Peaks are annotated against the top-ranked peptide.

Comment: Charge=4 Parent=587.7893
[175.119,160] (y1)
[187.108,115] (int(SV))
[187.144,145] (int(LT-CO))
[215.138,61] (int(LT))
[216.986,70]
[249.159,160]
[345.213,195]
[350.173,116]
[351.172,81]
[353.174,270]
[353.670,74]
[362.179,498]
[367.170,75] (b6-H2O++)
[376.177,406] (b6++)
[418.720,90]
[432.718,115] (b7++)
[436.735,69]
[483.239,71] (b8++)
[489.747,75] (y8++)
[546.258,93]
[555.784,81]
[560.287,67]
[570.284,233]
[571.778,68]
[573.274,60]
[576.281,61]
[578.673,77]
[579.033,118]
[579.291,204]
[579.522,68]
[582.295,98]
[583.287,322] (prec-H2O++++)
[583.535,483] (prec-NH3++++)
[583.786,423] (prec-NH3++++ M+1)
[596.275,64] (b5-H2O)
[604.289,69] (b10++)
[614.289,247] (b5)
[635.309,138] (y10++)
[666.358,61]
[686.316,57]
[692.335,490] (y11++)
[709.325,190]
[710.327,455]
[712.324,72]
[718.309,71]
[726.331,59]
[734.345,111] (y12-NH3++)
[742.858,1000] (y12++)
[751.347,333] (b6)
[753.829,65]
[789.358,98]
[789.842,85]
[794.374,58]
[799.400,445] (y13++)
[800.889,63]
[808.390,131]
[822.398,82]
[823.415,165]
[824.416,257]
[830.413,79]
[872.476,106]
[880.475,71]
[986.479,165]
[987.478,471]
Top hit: EERQAHLTNQYMQRMASVR
Certainty: fairly confident
Elemental formula: C96H158N34O31S2 | Calculated mass: 2347.1274 Da | Precursor mass error: +0.3 ppm | Backbone bonds with an ion: 8 of 18 | Protein match: Polyadenylate-binding protein 1 (Pabpc1, P29341)

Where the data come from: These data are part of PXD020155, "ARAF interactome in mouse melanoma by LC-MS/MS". The specimen is from Mus musculus. Sample details: strain: NRAS-mutated mouse melanoma cells; material: cultured melanoma cells; medium: HAM F-12 with 10% fetal bovine serum; extract: anti-ARAF immunoprecipitation, on-bead tryptic digest. Protease used: trypsin. Acquired on Q Exactive HF-X with HCD.